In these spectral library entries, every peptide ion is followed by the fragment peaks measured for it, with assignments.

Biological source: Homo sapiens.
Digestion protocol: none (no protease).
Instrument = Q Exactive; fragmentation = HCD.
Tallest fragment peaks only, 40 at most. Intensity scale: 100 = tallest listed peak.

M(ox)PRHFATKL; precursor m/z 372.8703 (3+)
120.081 64 immonium F
129.102 100
132.102 27 y1
136.075 24
140.070 12
175.119 13
201.123 9
213.045 11
223.108 36
223.635 10
230.150 12
255.634 10
260.197 10 y2
262.151 29
274.161 11
287.186 9
334.845 37
343.165 9 b5(2+)
344.520 18
344.854 21
345.188 27
345.863 9
351.538 18 precursor-64(3+)
355.070 9
368.217 12
368.718 23
391.193 24
410.236 9
434.711 13
442.736 10
444.256 15
461.258 9
470.261 14
478.225 18
478.291 8
502.260 14
538.254 18 b4
603.321 8
625.293 10
740.319 24
Probability correct: 0.99